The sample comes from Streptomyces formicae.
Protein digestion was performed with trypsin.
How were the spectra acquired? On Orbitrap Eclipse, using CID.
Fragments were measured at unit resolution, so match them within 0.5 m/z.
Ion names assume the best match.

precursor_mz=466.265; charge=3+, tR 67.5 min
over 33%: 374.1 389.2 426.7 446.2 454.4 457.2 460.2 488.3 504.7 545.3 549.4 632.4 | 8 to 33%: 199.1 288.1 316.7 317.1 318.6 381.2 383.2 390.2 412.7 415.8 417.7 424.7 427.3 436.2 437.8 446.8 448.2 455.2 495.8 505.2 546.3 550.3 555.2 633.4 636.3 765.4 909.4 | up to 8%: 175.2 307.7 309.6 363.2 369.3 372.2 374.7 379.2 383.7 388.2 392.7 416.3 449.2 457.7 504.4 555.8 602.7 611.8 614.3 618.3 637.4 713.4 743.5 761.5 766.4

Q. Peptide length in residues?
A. Residue count: 10.

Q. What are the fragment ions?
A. 175.2 -> y1; 288.1 -> y2; 389.2 -> y3; 488.3 -> y4; 545.3 -> y5; 632.4 -> y6; 316.7 -> y6++; 761.5 -> y7; 381.2 -> y7++; 424.7 -> y8++; 436.2 -> b1; 549.4 -> b2; 636.3 -> b3; 765.4 -> b4; 383.2 -> b4++; 426.7 -> b5++; 909.4 -> b6; 504.7 -> b7++; 555.2 -> b8++; 611.8 -> b9++; 614.3 -> y6-H2O; 307.7 -> y6-H2O++; 415.8 -> y8-H2O++; 618.3 -> b3-H2O; 417.7 -> b5-H2O++; 446.2 -> b6-H2O++; 495.8 -> b7-H2O++; 460.2 -> p-H2O+++; 390.2 -> y3 iso1; 546.3 -> y5 iso1; 550.3 -> b2 iso1; 633.4 -> y6 iso1; 637.4 -> b3 iso1; 766.4 -> b4 iso1

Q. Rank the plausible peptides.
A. [TMTpro]-MLSESGVTLR (99%)

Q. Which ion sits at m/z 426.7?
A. For m/z 426.7, the assignment is b5++: the first 5 residues (MLSES), charge 2+.

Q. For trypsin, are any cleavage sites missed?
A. It has none.